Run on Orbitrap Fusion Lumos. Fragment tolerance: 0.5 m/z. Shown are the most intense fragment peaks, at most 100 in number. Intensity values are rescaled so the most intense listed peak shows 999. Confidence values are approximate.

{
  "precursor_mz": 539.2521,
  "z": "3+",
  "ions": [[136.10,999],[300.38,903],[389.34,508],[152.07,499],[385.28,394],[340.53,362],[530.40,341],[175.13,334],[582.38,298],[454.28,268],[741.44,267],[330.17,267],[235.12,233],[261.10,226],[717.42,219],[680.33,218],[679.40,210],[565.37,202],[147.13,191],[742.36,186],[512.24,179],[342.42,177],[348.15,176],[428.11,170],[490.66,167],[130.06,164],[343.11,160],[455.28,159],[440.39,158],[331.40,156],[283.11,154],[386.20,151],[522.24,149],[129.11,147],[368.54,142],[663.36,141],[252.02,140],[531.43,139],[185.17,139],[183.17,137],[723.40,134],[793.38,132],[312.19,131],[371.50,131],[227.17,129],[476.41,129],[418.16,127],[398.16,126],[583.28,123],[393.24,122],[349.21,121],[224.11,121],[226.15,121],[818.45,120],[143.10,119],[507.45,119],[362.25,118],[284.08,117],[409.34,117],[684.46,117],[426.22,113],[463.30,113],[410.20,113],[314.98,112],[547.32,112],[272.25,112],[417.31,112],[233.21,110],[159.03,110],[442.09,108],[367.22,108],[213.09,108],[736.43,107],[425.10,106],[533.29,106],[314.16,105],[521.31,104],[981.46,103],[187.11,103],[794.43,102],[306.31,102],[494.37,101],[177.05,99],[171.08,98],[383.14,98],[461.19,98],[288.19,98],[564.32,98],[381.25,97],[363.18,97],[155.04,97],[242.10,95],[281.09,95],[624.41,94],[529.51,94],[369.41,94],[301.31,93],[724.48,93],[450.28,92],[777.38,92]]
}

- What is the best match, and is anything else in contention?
  HPLLS(+79.97)PGGPQS(+79.97)PLR
Posterior probability: 99%

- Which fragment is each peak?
  175.13	y1
288.19	y2
385.28	y3
680.33	y5
777.38	y6
389.34	y6^2+
235.12	b2
348.15	b3
367.22	y3-H2O
454.28	y4-H3PO4
582.38	y5-H3PO4
679.40	y6-H3PO4
736.43	y7-H3PO4
330.17	b3-H2O
530.40	b5-H3PO4
741.44	b8-H3PO4
340.53	y5^2+ or y6-H3PO4^2+
531.43	b5-H3PO4 M+1
583.28	y5-H3PO4 M+1

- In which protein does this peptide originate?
  Calmodulin-regulated spectrin-associated protein 3 (Camsap3, Q80VC9), residues 358 to 371.

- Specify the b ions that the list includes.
  b2 and b3.

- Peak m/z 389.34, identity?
  m/z 389.34 corresponds to y6^2+, i.e. the last 6 residues (PQSPLR), charge 2+.

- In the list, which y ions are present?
  y1, y2, y3, y5 and y6.